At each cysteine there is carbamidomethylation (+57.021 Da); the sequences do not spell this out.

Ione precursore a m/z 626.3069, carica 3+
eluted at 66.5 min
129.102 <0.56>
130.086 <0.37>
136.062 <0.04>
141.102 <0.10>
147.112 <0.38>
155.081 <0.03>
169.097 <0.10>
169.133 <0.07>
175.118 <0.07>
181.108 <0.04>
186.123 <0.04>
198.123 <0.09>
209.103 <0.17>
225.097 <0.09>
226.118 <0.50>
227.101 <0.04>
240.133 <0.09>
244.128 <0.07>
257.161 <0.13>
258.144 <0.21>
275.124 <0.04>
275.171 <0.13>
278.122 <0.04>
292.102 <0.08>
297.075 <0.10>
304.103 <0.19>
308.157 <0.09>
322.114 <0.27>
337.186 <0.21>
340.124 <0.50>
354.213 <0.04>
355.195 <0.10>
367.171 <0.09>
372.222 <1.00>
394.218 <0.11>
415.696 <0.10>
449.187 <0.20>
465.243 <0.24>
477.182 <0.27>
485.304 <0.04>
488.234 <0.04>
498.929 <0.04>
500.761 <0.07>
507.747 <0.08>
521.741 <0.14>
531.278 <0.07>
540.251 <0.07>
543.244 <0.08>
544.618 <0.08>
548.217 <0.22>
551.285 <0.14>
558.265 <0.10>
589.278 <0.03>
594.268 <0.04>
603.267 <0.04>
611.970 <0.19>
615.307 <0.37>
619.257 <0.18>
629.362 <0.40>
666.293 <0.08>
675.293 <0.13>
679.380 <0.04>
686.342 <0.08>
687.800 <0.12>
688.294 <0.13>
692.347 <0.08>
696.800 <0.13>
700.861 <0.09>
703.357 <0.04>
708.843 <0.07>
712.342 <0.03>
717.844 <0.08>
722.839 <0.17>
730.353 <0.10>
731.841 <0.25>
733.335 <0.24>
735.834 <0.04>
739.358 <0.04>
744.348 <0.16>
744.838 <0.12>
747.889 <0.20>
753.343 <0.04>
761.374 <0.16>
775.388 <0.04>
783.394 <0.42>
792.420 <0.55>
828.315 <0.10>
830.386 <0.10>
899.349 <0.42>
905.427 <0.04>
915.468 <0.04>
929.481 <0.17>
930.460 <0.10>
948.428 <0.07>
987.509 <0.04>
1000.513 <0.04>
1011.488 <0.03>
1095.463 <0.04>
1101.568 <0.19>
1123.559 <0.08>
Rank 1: DSHHAAR[+0.9840]TAHYGSLPQK (prob. 90%)
Mods: citrullination on R7
Matched intensity: 58%
Precursor neutral mass: 1875.899 Da
Marked peaks:
- y1-H2O, 129.102
- y1-NH3, 130.086
- y1, 147.112
- HA-CO internal, 181.108
- PQ-CO internal, 198.123
- HA internal, 209.103
- SH internal, 225.097
- PQ internal, 226.118
- y2-H2O, 257.161
- y2-NH3, 258.144
- HH internal, 275.124
- y2, 275.171
- b3-H2O, 322.114
- b3, 340.124
- y3-H2O, 354.213
- y3-NH3, 355.195
- y3, 372.222
- a4, 449.187
- y8(2+), 465.243
- b4, 477.182
- y4, 485.304
- y9(2+), 500.761
- b10(2+), 543.244
- b5, 548.217
- y10(2+), 551.285
- b6, 619.257
- y6, 629.362
- b13-H2O(2+), 687.800
- b13-NH3(2+), 688.294
- y13-NH3(2+), 692.347
- b13(2+), 696.800
- y13(2+), 700.861
- b14-H2O(2+), 744.348
- b14-NH3(2+), 744.838
- b14(2+), 753.343
- y7-NH3, 775.388
- y7, 792.420
- y8, 929.481
- b9, 948.428
- y9, 1000.513
- y10, 1101.568

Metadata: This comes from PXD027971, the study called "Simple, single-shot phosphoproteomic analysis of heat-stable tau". The study covers Macaca mulatta and Rattus norvegicus. Conditions of this sample: material: dorsolateral prefrontal cortex; time: 19.5 years of age; age group: aged, low tau phosphorylation; extract: heat-stable fraction, TiO2 phosphopeptide enrichment. The peptides come from proteins digested with trypsin. Analysis was carried out on Q Exactive.